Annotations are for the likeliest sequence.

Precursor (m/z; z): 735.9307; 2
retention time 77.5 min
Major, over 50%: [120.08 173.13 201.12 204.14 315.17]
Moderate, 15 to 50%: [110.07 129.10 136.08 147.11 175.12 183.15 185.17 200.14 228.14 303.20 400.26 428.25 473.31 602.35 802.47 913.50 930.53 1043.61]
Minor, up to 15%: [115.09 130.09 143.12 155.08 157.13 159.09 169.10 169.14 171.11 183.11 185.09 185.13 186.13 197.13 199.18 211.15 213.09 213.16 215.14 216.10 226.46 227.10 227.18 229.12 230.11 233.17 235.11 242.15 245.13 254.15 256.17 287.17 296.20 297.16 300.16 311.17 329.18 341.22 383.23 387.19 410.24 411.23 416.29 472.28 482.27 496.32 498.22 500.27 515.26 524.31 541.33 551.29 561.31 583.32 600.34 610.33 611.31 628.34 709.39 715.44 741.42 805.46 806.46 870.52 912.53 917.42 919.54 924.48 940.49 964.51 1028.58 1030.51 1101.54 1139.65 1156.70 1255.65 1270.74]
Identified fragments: y1 (147.11); y2 (204.14); y3 (303.20); y4 (416.29); y5 (473.31); y6 (602.35); y7 (715.44); y8 (802.47); y9 (930.53); y10 (1043.61); y11 (1156.70); y12 (1270.74); b2 (201.12); b3 (315.17); b4 (428.25); b5 (541.33); y1-H2O (129.10); y1-NH3 (130.09); y2-H2O (186.13); y9-NH3 (913.50); b2-H2O (183.11); b3-H2O (297.16); b4-H2O (410.24); b4-NH3 (411.23); b5-NH3 (524.31); a2 (173.13); a3 (287.17); a4 (400.26); internal-GI-CO (143.12); internal-GI (171.11); internal-IV-CO (185.17); internal-LL-CO (199.18); internal-LN-CO (200.14); internal-IV (213.16); internal-QS (216.10); internal-LL (227.18); internal-LN (228.14); internal-LQ (242.15); internal-LEG (300.16); internal-LQS-H2O (311.17); internal-LQS (329.18); internal-LNL (341.22); internal-SLEG (387.19)
Interpretation: SLNLLQSLEGIVGK (99%)
Modified residues: none | Formula: C65H115N17O21 | Monoisotopic mass: 1469.8453 Da | Precursor error: +1.0 ppm | Matched intensity: 64% | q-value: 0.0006 | Termini: one end was not made by the enzyme

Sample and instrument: The peptides result from digestion with trypsin. MS2 fragmentation method: HCD.